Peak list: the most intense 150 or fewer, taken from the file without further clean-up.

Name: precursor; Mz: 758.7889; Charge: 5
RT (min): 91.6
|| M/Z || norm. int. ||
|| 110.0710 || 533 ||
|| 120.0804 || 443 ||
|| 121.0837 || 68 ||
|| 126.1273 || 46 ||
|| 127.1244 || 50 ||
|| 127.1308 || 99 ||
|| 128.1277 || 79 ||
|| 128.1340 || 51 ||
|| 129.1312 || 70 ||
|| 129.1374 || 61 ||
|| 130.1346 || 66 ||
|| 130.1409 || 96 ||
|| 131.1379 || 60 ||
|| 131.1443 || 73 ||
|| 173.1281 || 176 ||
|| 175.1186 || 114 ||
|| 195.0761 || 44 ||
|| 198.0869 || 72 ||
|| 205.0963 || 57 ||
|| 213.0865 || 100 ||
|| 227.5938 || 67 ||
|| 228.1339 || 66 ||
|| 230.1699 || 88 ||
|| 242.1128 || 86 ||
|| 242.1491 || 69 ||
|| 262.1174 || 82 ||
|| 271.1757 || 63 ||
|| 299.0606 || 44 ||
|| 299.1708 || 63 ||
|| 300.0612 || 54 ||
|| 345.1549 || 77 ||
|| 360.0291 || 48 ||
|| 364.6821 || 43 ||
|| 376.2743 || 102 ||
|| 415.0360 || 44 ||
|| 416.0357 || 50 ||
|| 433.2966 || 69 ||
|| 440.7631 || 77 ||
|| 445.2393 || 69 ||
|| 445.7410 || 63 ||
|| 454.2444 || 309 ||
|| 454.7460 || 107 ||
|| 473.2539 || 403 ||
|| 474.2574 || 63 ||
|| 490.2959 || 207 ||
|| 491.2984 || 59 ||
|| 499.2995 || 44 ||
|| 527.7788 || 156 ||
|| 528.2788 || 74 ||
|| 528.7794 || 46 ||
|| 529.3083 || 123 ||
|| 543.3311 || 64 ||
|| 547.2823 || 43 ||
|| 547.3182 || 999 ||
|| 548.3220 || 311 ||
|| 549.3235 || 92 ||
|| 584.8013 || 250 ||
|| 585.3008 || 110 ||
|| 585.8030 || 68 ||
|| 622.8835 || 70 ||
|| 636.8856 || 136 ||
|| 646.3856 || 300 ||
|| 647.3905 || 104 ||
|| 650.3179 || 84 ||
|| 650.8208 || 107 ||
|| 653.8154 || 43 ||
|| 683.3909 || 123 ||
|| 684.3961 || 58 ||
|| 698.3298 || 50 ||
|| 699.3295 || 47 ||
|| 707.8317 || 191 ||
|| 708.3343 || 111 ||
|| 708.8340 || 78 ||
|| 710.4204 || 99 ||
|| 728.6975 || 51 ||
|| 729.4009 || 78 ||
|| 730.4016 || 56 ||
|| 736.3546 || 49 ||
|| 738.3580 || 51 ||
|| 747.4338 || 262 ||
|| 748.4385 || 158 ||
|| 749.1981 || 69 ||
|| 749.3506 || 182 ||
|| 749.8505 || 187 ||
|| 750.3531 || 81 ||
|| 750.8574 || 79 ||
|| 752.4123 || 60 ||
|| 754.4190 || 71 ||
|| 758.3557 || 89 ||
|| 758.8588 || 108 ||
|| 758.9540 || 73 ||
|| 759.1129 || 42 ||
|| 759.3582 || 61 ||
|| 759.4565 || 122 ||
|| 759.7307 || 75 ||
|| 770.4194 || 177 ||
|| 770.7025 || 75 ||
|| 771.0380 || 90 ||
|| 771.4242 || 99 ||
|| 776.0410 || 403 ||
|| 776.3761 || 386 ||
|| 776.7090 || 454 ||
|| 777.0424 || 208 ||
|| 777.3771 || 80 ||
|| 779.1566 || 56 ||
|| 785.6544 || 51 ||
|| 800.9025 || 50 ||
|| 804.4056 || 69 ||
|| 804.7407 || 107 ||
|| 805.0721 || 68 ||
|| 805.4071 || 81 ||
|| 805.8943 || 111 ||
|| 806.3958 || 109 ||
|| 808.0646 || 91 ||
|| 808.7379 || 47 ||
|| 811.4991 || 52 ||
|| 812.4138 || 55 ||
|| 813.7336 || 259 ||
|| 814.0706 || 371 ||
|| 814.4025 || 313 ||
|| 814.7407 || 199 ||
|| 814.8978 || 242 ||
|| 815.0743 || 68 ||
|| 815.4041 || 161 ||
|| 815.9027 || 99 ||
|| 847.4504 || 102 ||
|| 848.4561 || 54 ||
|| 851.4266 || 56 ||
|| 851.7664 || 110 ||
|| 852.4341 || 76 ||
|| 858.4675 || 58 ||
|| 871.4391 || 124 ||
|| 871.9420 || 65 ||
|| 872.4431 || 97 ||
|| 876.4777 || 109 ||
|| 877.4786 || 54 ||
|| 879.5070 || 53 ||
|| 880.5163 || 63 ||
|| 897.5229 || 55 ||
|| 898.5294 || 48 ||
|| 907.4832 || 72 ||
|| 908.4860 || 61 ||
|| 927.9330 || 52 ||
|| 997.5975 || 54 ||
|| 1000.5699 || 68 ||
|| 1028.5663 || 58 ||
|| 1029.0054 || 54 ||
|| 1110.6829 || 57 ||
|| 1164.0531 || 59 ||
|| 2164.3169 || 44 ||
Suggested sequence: (+229.16)-QDPLSHFNMDTLLMTTHNLLFGGTETVGTTLR (confident, 99%)
Error: +0.3 ppm | Cleavages seen: 18 of 31 | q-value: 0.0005 | From protein: Cytochrome P450 2F2 (Cyp2f2, P33267) | Order not fixed by the main ion series: Q1-D2, P3-L4, T11-L13, M14-N18, F21-T24, T29-L31
Fragment assignments: y1+ 175.1186; y4+ 490.2959; y5+ 547.3182; y6+ 646.3856; y7+ 747.4338; y8+ 876.4777; b2+ 473.2539; b4+ 683.3909; b5+ 770.4194; b6+ 907.4832; b6++ 454.2444; b7++ 527.7788; b8++ 584.8013; b9++ 650.3179; b10++ 707.8317; b13++ 871.4391; b18+++ 776.0410; b19+++ 813.7336; b20+++ 851.4266; y2-NH3+ 271.1757; y5-H2O+ 529.3083; b5-H2O+ 752.4123; b6-H2O++ 445.2393; b11-H2O++ 749.3506; b11-NH3++ 749.8505; b12-H2O++ 805.8943; b16-H2O++ 1029.0054; internal FG 205.0963; internal DP 213.0865; internal NL 228.1339; internal FN 262.1174; imm. H 110.0710; imm. F 120.0804; whole tag 230.1699; tag reporter 126.1273; tag reporter 127.1244; tag reporter 127.1308; tag reporter 128.1277; tag reporter 128.1340; tag reporter 129.1312; tag reporter 129.1374; tag reporter 130.1346; tag reporter 130.1409; tag reporter 131.1379; tag reporter 131.1443; imm. F isotope 121.0837; b6-H2O++ isotope 445.7410; b6++ isotope 454.7460; b2+ isotope 474.2574; y4+ isotope 491.2984; b7++ isotope 528.2788; b7++ 2nd isotope 528.7794; y5+ isotope 548.3220; y5+ 2nd isotope 549.3235; b8++ isotope 585.3008; b8++ 2nd isotope 585.8030; y6+ isotope 647.3905; b9++ isotope 650.8208; b4+ isotope 684.3961; b10++ isotope 708.3343; b10++ 2nd isotope 708.8340; y7+ isotope 748.4385; b11-NH3++ isotope 750.3531; b11-NH3++ 2nd isotope 750.8574; b5+ isotope 771.4242; b18+++ isotope 776.3761; b18+++ 2nd isotope 776.7090; b18+++ 3rd isotope 777.0424; b12-H2O++ isotope 806.3958; b19+++ isotope 814.0706; b19+++ 2nd isotope 814.4025; b19+++ 3rd isotope 814.7407; b20+++ isotope 851.7664; b13++ isotope 871.9420; b13++ 2nd isotope 872.4431; y8+ isotope 877.4786; b6+ isotope 908.4860

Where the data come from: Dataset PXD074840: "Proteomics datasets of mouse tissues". Organism: Mus musculus. Tissue lysis in RIPA, acetone precipitation, trypsin digestion, TMT11plex labelling, ZIC-HILIC glycopeptide enrichment; Vanquish Neo nanoLC, Orbitrap Exploris 240, DDA stepped HCD. Proteolytic enzyme: trypsin. These are HCD spectra acquired on Orbitrap Exploris 240.